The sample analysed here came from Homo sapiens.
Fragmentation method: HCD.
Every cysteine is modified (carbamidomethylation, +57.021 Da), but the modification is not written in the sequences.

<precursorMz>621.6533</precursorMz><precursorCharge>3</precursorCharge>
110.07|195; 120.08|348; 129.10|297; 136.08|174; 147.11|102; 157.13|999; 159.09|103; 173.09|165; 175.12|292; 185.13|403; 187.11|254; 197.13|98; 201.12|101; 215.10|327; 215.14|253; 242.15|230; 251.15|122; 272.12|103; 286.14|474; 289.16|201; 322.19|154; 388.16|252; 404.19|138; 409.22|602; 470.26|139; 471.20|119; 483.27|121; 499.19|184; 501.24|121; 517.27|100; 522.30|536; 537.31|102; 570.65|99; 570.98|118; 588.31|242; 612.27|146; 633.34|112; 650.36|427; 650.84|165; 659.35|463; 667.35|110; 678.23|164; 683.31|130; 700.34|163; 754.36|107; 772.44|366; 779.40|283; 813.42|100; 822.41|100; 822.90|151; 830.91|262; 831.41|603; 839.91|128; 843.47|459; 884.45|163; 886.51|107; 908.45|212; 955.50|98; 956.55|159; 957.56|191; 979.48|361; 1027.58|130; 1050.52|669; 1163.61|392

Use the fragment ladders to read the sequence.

Converting the precursor at m/z 621.6533 (3+) to neutral mass gives 1861.938 Da.

y series, C-terminal end first, starting from the mass of water plus a proton (19.018):
y1 175.12: +156.10 = R
y2 322.19: +147.07 = F
y3 409.22: +87.03 = S
y4 522.30: +113.08 = L/I
y5 650.36: +128.06 = Q
y6 779.40: +129.04 = E
y7 908.45: +129.05 = E
y8 979.48: +71.03 = A
y9 1050.52: +71.04 = A
y10 1163.61: +113.09 = L/I
From the final y ion to the whole peptide (MH+): 699.34 = a gap, left open

The b series goes from the N-terminus, and its starting value is a proton (1.007):
b2 185.13: +184.12 = tentatively A + L/I, order unknown
b(n) 700.34: +515.21 = a gap, left open
b(n) 813.42: +113.08 = L/I
b(n) 884.45: +71.03 = A
b(n) 955.50: +71.05 = A

Sequence with mass gaps: [gap 184.12][gap 515.21]LAAEEQLSFR. Read L as L or I.

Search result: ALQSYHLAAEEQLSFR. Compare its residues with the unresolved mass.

184.12 = AL (calculated 184.121)
515.21 = QSYH (calculated 515.213)
Total: 1861.932 Da calculated, 1861.938 Da from the precursor.

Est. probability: 99%
Annotation: 157.13 a2, 1050.52 y9, 831.41 y14-NH3++, 409.22 y3, 522.30 y4, 650.36 y5, 185.13 b2, 1163.61 y10, 979.48 y8, 120.08 Imm-F, 175.12 y1, 779.40 y6, 830.91 y14-H2O++, 388.16 int SYH, 242.15 int LQ, 908.45 y7, 110.07 Imm-H, 136.08 Imm-Y, 650.84 y11++, 884.45 b8, 700.34 b6, 322.19 y2, 683.31 b6-NH3, 839.91 y14++, 251.15 int HL, 501.24 int SYHL, 633.34 y5-NH3, 272.12 int AAE, 201.12 int LS, 813.42 b7, 955.50 b9